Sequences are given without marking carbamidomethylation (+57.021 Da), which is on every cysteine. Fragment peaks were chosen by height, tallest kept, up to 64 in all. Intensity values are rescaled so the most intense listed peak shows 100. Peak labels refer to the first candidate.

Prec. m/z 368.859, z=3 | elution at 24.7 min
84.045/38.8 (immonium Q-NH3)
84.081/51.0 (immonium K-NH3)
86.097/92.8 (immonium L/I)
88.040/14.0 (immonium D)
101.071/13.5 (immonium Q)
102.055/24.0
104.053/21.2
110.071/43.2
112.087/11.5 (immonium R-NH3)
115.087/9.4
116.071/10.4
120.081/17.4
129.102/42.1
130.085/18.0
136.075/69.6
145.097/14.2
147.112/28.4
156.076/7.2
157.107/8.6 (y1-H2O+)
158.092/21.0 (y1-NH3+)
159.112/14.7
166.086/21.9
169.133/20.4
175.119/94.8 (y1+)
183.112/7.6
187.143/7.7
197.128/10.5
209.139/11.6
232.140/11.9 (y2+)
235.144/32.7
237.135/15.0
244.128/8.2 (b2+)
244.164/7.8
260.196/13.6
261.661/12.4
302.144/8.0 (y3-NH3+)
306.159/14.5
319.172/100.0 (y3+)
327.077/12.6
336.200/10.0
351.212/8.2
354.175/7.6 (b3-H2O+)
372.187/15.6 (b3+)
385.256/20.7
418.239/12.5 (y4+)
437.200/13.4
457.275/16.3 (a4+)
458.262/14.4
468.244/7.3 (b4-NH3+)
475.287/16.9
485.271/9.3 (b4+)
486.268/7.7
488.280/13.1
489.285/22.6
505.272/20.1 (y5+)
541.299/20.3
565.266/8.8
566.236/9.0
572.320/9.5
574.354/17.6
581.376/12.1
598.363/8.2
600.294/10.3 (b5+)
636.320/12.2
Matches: {"KDQLDSVSGR": "near certain"}
Modified residues: none | Formula: C44H77N15O18 | Calculated monoisotopic mass: 1103.5571 Da | Matched intensity: 44% | Cleavages seen: 8 of 9 | Protein match: DmX-like protein 2 (Dmxl2, Q8BPN8) | Measured neutral mass: 1103.555 Da | Stretches of unproven order: K1-D2

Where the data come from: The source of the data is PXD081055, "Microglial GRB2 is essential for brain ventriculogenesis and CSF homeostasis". The sample under study is from Mus musculus. Whole brain lysed in RIPA, reduced, alkylated, chloroform/methanol precipitated, LysC/trypsin digested, C18 desalted; nanoLC (nanoACQUITY C18, 180 min gradient) on Q Exactive Plus, data-dependent top-20 HCD, label-free quantification. Recorded for this sample: material: whole brain; genotype: wild type (Grb2 fl/fl control). Protease used: trypsin. Measured on Q Exactive Plus (HCD).